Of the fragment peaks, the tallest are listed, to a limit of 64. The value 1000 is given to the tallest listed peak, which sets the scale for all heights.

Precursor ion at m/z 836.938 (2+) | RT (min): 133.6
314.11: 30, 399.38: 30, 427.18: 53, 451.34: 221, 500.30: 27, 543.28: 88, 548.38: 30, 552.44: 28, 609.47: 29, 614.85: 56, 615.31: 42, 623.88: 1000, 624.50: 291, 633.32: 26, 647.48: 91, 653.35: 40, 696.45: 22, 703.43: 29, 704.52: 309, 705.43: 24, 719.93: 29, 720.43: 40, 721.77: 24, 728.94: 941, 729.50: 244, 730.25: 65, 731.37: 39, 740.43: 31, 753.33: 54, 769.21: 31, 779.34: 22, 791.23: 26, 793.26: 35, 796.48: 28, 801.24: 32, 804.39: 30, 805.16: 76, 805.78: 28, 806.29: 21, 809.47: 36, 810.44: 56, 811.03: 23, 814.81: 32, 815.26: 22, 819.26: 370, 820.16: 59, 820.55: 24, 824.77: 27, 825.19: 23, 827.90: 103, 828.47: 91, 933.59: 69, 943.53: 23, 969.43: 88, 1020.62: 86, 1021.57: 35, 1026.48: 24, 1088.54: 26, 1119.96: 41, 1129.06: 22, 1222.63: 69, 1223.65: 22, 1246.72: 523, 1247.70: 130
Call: SEPIPESNDGPVK(tmtpro), 99%
Modified residues: a TMTpro tag on K13 | Intensity explained: 62% | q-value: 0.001 | Protein: Protein disulfide-isomerase A3 (PDIA3, P30101) | Taxon: Homo sapiens | Order not fixed by the main ion series: S1-E2, P5-E6, N8-D9, P11-V12
Fragment matches: 314.11 b3 | 427.18 b4 | 451.34 y1 | 623.88 y9(2+) | 647.48 y3 | 653.35 b6 | 704.52 y4 | 705.43 y4+i | 728.94 y11(2+) | 740.43 b7 | 827.90 p-H2O(2+) | 933.59 y6 | 969.43 b9 | 1020.62 y7 | 1021.57 y7+i | 1026.48 b10 | 1222.63 b12 | 1223.65 b12+i | 1246.72 y9 | 1247.70 y9+i

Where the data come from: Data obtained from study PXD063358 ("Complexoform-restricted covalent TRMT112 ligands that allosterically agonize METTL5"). The sample comes from Homo sapiens. Proteolysis: trypsin. Method used for fragmentation: CID. Fragment tolerance: 0.5 m/z.